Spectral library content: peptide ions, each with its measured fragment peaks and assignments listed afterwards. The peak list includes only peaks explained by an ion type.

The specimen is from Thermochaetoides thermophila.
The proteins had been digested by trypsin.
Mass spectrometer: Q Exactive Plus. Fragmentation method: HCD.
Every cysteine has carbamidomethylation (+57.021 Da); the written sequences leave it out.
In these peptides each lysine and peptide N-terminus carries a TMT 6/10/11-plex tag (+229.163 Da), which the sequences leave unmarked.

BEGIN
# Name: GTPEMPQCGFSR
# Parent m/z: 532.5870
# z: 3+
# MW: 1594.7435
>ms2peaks
104.053,16[immonium M] 175.119,5[y1] 198.123,4[int PQ-CO]
226.118,12[int PQ] 230.170,7[cleaved tag] 360.243,3[a2]
368.662,3[y6-H2O++] 388.238,23[b2] 417.681,6[y7-NH3++]
426.194,20[y7++] 466.240,14[y4] 586.339,19[a4]
609.244,3[y5-NH3] 614.333,100[b4] 626.270,37[y5]
717.380,15[a5] 737.303,11[y6-NH3] 745.375,31[b5]
754.329,21[y6] 834.357,3[y7-NH3] 851.382,56[y7]
END
Confidence: near certain

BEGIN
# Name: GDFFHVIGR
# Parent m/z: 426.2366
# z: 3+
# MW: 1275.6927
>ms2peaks
110.071,100[immonium H] 112.087,3[immonium R-NH3] 120.080,54[immonium F]
158.092,7[y1-NH3] 175.119,18[y1] 185.164,8[int VI-CO]
209.139,11[int HV-CO] 213.159,4[int VI] 215.113,14[y2-NH3]
230.170,3[cleaved tag] 232.140,11[y2] 237.134,9[int HV]
285.134,2[int FH] 287.191,2[b1] 291.179,18[y5++]
328.197,6[y3-NH3] 345.223,50[y3] 402.217,79[b2]
417.210,7[b5++] 444.292,77[y4] 521.291,23[a3]
549.286,74[b3] 564.324,3[y5-NH3] 581.351,31[y5]
668.359,42[a4] 696.354,73[b4] 728.419,4[y6]
805.419,2[a5] 833.412,3[b5]
END
Confidence: near certain

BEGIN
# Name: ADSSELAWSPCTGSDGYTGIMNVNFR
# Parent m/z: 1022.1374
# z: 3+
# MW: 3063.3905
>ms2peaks
133.042,6[immonium C(cam)] 136.075,7[immonium Y] 159.091,27[immonium W]
175.118,8[y1] 230.095,7[int PC-CO] 230.170,12[cleaved tag]
258.090,14[int PC] 416.233,7[b2] 436.230,13[y3]
535.298,6[y4] 649.343,16[y5] 691.346,6[a5]
719.340,48[b5] 780.381,30[y6] 832.424,47[b6]
875.466,6[a7] 903.461,100[b7] 944.911,10[y17++]
950.486,29[y8] 1051.534,32[y9] 1061.540,9[a8]
1089.540,32[b8] 1148.577,6[a9] 1158.559,11[b9-H2O]
1176.570,38[b9] 1271.614,23[y11] 1386.643,10[y12]
1473.668,8[y13] 1530.698,13[y14] 1631.748,7[y15]
END
Confidence: near certain

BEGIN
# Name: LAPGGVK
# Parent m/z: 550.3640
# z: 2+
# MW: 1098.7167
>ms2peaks
230.170,41[cleaved tag] 315.258,17[a1] 343.253,45[b1]
376.275,19[y1] 386.295,10[a2] 414.290,60[b2]
532.365,6[y3] 589.386,9[y4] 625.386,4[b5]
686.438,100[y5] 724.454,5[b6] 757.475,43[y6]
END
Confidence: near certain